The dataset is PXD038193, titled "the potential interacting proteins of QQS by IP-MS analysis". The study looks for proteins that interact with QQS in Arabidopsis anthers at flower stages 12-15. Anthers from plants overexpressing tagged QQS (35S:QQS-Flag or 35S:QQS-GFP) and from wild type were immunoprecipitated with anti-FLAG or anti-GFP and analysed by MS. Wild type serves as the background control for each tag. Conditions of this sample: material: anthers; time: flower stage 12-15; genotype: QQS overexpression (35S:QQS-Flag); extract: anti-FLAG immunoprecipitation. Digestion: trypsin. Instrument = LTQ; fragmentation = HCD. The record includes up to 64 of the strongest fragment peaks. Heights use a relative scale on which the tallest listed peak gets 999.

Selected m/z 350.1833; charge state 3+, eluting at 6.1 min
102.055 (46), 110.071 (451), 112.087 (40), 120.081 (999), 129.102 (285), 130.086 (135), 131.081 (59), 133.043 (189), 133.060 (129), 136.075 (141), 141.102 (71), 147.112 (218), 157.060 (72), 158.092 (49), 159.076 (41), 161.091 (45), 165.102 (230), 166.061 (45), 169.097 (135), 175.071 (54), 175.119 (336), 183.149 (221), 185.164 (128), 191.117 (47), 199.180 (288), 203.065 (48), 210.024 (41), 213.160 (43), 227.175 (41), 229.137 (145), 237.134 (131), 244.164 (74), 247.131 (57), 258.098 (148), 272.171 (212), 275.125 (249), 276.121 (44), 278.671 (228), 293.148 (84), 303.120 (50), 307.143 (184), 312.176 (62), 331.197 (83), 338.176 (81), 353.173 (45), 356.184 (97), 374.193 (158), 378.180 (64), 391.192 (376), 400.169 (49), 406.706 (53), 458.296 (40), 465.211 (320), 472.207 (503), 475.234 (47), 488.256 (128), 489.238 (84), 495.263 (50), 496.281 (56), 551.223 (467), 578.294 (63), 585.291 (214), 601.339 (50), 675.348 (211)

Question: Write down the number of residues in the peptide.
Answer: Residues: 9.

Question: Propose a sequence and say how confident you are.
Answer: VHHPISAC(+57.02)K
Reliability: 99%

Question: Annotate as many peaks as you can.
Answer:
| m/z | ion |
|---|---|
| 110.07 | immonium H |
| 129.10 | y1-H2O+ |
| 130.09 | y1-NH3+ |
| 133.04 | immonium C(cam) |
| 147.11 | y1+ |
| 237.13 | b2+ |
| 307.14 | y2+ |
| 338.18 | y6++ |
| 356.18 | b3-H2O+ |
| 374.19 | b3+ |
| 378.18 | y3+ |
| 406.71 | y7++ |
| 465.21 | y4+ |
| 475.23 | y8++ |
| 578.29 | y5+ |
| 675.35 | y6+ |

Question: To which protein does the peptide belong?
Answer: Uncharacterized protein (AN1_LOCUS6532, A0A654EU67), residues 44 to 52; number of other genes with the same peptide: 3.